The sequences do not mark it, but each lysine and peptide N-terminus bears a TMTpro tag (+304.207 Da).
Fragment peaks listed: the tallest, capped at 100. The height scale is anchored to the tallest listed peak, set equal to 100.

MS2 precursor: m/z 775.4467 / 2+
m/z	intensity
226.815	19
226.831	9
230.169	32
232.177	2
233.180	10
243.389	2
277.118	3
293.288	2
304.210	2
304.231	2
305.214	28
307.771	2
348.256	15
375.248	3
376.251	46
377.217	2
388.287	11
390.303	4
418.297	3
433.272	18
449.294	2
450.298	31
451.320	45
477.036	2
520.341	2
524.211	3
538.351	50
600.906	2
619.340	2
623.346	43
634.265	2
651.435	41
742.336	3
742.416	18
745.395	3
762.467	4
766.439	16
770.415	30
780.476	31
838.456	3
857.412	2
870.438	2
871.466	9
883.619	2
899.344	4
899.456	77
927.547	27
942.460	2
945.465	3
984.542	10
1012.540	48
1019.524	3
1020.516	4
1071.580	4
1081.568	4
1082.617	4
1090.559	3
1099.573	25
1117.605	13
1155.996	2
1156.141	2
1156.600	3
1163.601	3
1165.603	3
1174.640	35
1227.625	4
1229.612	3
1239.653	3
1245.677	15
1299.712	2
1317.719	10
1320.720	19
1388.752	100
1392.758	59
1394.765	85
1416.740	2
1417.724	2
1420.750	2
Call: AGW(+3.99)FELSK
P(correct): 90%
Mods: oxidation to kynurenine on W3
Chemical formula: C60[13C]14H114N12[15N]4O19
Calculated mass: 1548.8797 Da
Precursor error: -0.6 ppm
Backbone bonds with an ion: 7 of 7
Measured neutral mass: 1548.879 Da
Residues the ladder does not order: none
Assignments: 899.456: b5, 538.351: y2, 1012.540: b6, 376.251: b1, 451.320: y1, 623.346: b3, 651.435: y3, 1174.640: y7, 780.476: y4, 770.415: b4, 305.214: cleaved tag, 927.547: y5, 1099.573: b7, 742.416: a4, 433.272: b2, 766.439: precursor-H2O^2, 348.256: a1, 984.542: a6, 871.466: a5, 1081.568: b7-H2O, 762.467: y4-H2O, 1071.580: a7, 277.118: FE internal, 524.211: GW(+3.99)FE internal, 520.341: y2-H2O

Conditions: The digestion used trypsin. The instrument was Orbitrap Fusion Lumos.